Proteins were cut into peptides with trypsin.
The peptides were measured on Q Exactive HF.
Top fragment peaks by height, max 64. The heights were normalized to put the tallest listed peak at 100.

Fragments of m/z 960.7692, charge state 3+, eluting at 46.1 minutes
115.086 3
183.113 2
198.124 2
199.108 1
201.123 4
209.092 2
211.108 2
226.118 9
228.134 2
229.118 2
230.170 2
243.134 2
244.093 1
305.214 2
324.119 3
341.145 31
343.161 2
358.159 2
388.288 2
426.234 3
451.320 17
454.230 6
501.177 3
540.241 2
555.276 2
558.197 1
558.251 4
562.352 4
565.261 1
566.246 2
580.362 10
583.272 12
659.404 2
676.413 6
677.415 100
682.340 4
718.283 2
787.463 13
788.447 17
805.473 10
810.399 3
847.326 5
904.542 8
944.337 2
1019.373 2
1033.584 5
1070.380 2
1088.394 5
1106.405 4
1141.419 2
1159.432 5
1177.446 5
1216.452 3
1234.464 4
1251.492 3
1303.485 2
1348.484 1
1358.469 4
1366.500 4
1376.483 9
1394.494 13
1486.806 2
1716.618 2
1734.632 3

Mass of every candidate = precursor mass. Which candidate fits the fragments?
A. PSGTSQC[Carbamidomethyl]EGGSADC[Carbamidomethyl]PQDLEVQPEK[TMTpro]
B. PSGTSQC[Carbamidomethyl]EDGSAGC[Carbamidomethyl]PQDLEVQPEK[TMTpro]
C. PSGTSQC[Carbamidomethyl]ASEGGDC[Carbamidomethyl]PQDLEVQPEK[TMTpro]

The answer is B.

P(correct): 0.99
Peaks accounted for: 198.124 is int. PQ-CO | 201.123 is int. DL-CO | 226.118 is int. PQ | 228.134 is int. VQ | 229.118 is int. DL | 243.134 is int. LE | 244.093 is int. QD | 305.214 is intact tag | 341.145 is int. PQD | 343.161 is b4 | 358.159 is int. DLE | 451.320 is y1 | 454.230 is int. PQDL | 501.177 is int. C[Carbamidomethyl]PQD | 540.241 is b6-H2O | 558.251 is b6 | 562.352 is y2-H2O | 580.362 is y2 | 583.272 is int. PQDLE | 659.404 is y3-H2O | 677.415 is y3 | 682.340 is int. PQDLEV | 718.283 is b7 | 787.463 is y4-H2O | 788.447 is y4-NH3 | 805.473 is y4 | 847.326 is b8 | 904.542 is y5 | 944.337 is b9-H2O | 1019.373 is b10 | 1033.584 is y6 | 1088.394 is b11-H2O | 1106.405 is b11 | 1159.432 is b12-H2O | 1177.446 is b12 | 1216.452 is b13-H2O | 1234.464 is b13 | 1366.500 is a14 | 1376.483 is b14-H2O | 1394.494 is b14 | 1486.806 is y10 | 1716.618 is b17-H2O | 1734.632 is b17